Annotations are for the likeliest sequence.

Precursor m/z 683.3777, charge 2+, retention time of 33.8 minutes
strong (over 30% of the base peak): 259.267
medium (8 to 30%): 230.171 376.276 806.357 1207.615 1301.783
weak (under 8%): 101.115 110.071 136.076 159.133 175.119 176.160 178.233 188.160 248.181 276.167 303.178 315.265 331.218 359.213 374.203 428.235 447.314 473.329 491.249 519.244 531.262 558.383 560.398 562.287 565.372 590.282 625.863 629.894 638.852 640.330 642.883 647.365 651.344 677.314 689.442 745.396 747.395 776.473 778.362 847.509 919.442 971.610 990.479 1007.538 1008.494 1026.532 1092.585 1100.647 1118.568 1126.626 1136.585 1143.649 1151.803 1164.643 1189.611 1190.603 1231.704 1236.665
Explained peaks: 376.276 [y1 +K[TMT6plex]], 447.314 [y2 +A], 560.398 [y3 +L], 689.442 [y4 +E], 776.473 [y5 +S], 847.509 [y6 +A], 1007.538 [y7 +C[Carbamidomethyl]], 359.213 [b1 +[TMT6plex]-E], 519.244 [b2 +C[Carbamidomethyl]], 590.282 [b3 +A], 677.314 [b4 +S], 806.357 [b5 +E], 919.442 [b6 +L], 990.479 [b7 +A], 331.218 [a1], 491.249 [a2], 562.287 [a3], 778.362 [a5], 230.171 [tag ion]
Candidates, best first:
- [TMT6plex]-EC[Carbamidomethyl]ASELAK[TMT6plex] (99%)
Mods: a TMT 6/10/11-plex tag on the N-terminus, carbamidomethylation on C2 and a TMT 6/10/11-plex tag on K8; Formula: C52[13C]8H102N12[15N]2O19S; Precursor mass error: +2.4 ppm; Share of listed intensity explained: 30%; Stretches of unproven order: none

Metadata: Species sampled: Bacillus subtilis PY79. Recorded for this sample: strain: PY79; material: mature spores; extract: high pH reversed-phase peptide fraction; fraction: 2. Peptides were produced with trypsin as the protease. Note that the instrument was Orbitrap Fusion.